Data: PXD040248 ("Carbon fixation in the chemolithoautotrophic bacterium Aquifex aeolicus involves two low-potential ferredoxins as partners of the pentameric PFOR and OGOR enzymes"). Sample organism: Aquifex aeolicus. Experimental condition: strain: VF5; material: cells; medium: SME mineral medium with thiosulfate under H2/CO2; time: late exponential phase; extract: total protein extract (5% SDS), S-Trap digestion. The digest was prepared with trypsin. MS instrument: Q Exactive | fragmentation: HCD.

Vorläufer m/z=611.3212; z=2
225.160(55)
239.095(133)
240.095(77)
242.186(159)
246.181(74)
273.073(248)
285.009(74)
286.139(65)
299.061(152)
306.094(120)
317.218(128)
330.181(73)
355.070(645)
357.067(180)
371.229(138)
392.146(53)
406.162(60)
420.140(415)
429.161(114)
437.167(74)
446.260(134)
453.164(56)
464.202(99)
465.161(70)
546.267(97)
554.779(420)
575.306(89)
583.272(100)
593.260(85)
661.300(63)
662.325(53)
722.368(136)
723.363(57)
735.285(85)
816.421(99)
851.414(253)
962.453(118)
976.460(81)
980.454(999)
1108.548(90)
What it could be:
1. LKEEFEEAVK (99%)
Theoretical neutral mass: 1220.6289 Da; Mass error: -0.8 ppm; Share of listed intensity explained: 49%; Bond coverage: 8 of 9; Precursor neutral mass: 1220.628 Da
Peaks accounted for: 980.454 -> y(8), 554.779 -> y(9)^2, 851.414 -> y(7), 242.186 -> b(2), 371.229 -> b(3), 722.368 -> y(6), 446.260 -> y(4), 317.218 -> y(3), 962.453 -> y(8)-H2O, 546.267 -> y(9)-NH3^2, 1108.548 -> y(9), 575.306 -> y(5), 976.460 -> b(8), 246.181 -> y(2), 406.162 -> int(EEF), 225.160 -> b(2)-NH3